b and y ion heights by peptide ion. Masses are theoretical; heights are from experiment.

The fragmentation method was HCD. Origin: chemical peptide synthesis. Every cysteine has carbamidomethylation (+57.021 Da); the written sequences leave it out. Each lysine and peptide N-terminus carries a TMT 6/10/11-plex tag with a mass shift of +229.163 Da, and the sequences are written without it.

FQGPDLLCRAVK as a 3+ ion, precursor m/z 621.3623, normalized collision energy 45
mz: 351.745 rel: 3 annotation: y_4^2
mz: 376.276 rel: 48 annotation: y_1
mz: 377.239 rel: 39 annotation: b_1
mz: 431.760 rel: 3 annotation: y_5^2
mz: 475.344 rel: 24 annotation: y_2
mz: 488.302 rel: 2 annotation: y_6^2
mz: 505.297 rel: 34 annotation: b_2
mz: 544.844 rel: 28 annotation: y_7^2
mz: 546.381 rel: 34 annotation: y_3
mz: 562.319 rel: 30 annotation: b_3
mz: 602.358 rel: 1 annotation: y_8^2
mz: 650.884 rel: 3 annotation: y_9^2
mz: 658.853 rel: 4 annotation: b_9^2
mz: 659.371 rel: 4 annotation: b_4
mz: 679.395 rel: 6 annotation: y_10^2
mz: 743.424 rel: 3 annotation: y_11^2
mz: 774.398 rel: 100 annotation: b_5
mz: 862.513 rel: 3 annotation: y_5
mz: 887.482 rel: 23 annotation: b_6
mz: 975.597 rel: 2 annotation: y_6
mz: 1000.567 rel: 10 annotation: b_7
mz: 1088.681 rel: 4 annotation: y_7
mz: 1160.597 rel: 2 annotation: b_8
mz: 1300.761 rel: 3 annotation: y_9
mz: 1357.782 rel: 5 annotation: y_10

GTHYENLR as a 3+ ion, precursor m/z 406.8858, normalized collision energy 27
mz: 175.119 rel: 31 annotation: y_1
mz: 263.153 rel: 86 annotation: b_3^2
mz: 287.192 rel: 3 annotation: b_1
mz: 288.203 rel: 8 annotation: y_2
mz: 344.684 rel: 19 annotation: b_4^2
mz: 347.680 rel: 17 annotation: y_5^2
mz: 388.239 rel: 48 annotation: b_2
mz: 402.246 rel: 48 annotation: y_3
mz: 409.206 rel: 23 annotation: b_5^2
mz: 416.209 rel: 8 annotation: y_6^2
mz: 466.227 rel: 23 annotation: b_6^2
mz: 466.733 rel: 16 annotation: y_7^2
mz: 522.769 rel: 6 annotation: b_7^2
mz: 525.298 rel: 88 annotation: b_3
mz: 531.289 rel: 100 annotation: y_4
mz: 694.352 rel: 100 annotation: y_5

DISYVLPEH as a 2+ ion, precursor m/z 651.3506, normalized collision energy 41
mz: 156.077 rel: 100 annotation: y_1
mz: 285.119 rel: 10 annotation: y_2
mz: 345.197 rel: 25 annotation: b_1
mz: 382.172 rel: 16 annotation: y_3
mz: 458.281 rel: 19 annotation: b_2
mz: 495.256 rel: 2 annotation: y_4
mz: 545.313 rel: 60 annotation: b_3
mz: 708.377 rel: 86 annotation: b_4
mz: 807.445 rel: 45 annotation: b_5
mz: 920.529 rel: 7 annotation: b_6

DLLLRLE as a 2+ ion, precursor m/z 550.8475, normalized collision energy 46
mz: 148.060 rel: 10 annotation: y_1
mz: 261.145 rel: 12 annotation: y_2
mz: 345.197 rel: 58 annotation: b_1
mz: 417.246 rel: 8 annotation: y_3
mz: 420.779 rel: 11 annotation: b_5^2
mz: 458.281 rel: 100 annotation: b_2
mz: 530.330 rel: 9 annotation: y_4
mz: 571.365 rel: 94 annotation: b_3
mz: 643.414 rel: 10 annotation: y_5
mz: 684.449 rel: 26 annotation: b_4
mz: 756.498 rel: 49 annotation: y_6

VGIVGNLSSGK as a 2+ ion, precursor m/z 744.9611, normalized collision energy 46
mz: 329.239 rel: 39 annotation: b_1
mz: 376.276 rel: 12 annotation: y_1
mz: 386.260 rel: 100 annotation: b_2
mz: 433.297 rel: 15 annotation: y_2
mz: 499.344 rel: 46 annotation: b_3
mz: 520.329 rel: 14 annotation: y_3
mz: 598.413 rel: 12 annotation: b_4
mz: 607.361 rel: 15 annotation: y_4
mz: 655.434 rel: 10 annotation: b_5
mz: 720.445 rel: 5 annotation: y_5
mz: 769.477 rel: 15 annotation: b_6
mz: 834.488 rel: 2 annotation: y_6
mz: 882.561 rel: 2 annotation: b_7
mz: 891.510 rel: 6 annotation: y_7
mz: 990.578 rel: 2 annotation: y_8
mz: 1160.684 rel: 1 annotation: y_10

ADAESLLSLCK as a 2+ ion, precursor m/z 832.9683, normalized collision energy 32
mz: 301.207 rel: 28 annotation: b_1
mz: 376.276 rel: 37 annotation: y_1
mz: 416.234 rel: 100 annotation: b_2
mz: 487.271 rel: 22 annotation: b_3
mz: 536.306 rel: 56 annotation: y_2
mz: 616.314 rel: 52 annotation: b_4
mz: 649.390 rel: 30 annotation: y_3
mz: 703.346 rel: 42 annotation: b_5
mz: 736.422 rel: 78 annotation: y_4
mz: 816.430 rel: 58 annotation: b_6
mz: 849.507 rel: 51 annotation: y_5
mz: 929.514 rel: 59 annotation: b_7
mz: 962.591 rel: 19 annotation: y_6
mz: 1016.546 rel: 34 annotation: b_8
mz: 1049.623 rel: 43 annotation: y_7
mz: 1129.630 rel: 12 annotation: b_9
mz: 1178.665 rel: 18 annotation: y_8
mz: 1249.702 rel: 53 annotation: y_9
mz: 1289.661 rel: 12 annotation: b_10
mz: 1364.729 rel: 23 annotation: y_10